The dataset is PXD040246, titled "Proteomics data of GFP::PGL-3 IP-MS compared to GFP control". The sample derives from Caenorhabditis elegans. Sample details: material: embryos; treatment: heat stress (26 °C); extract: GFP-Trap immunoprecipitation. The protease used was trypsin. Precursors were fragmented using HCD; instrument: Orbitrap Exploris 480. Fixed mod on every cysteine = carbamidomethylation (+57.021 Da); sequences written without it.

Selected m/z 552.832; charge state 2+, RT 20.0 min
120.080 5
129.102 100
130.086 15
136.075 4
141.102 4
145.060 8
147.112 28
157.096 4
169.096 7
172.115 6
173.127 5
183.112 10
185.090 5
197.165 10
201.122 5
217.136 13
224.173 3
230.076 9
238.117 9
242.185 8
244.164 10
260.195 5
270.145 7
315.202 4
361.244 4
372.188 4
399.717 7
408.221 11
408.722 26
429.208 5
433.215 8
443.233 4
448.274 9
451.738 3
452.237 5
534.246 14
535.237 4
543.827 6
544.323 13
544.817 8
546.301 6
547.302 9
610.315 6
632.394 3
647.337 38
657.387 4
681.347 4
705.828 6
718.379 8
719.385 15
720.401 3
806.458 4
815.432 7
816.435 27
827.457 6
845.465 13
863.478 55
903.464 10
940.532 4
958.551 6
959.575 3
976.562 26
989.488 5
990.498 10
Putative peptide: KLGSSAISTIK
Posterior probability: 90%
Modified residues: none
Formula: C48H89N13O16
Bonds covered: 8 of 10
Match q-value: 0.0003
Source protein: Perilipin-1 homolog (plin-1, A8WHP8)
Neutral mass: 1103.649 Da
Order taken from the database: A6-I7
Peak identities: [(147.11, "y1"), (260.20, "y2"), (361.24, "y3"), (448.27, "y4"), (632.39, "y6"), (806.46, "y8"), (863.48, "y9"), (976.56, "y10"), (242.19, "b2"), (657.39, "b7"), (845.47, "b9"), (958.55, "b10"), (129.10, "y1-H2O"), (130.09, "y1-NH3"), (224.17, "b2-H2O"), (827.46, "b9-H2O"), (940.53, "b10-H2O"), (543.83, "p-H2O^2"), (544.32, "p-NH3^2")]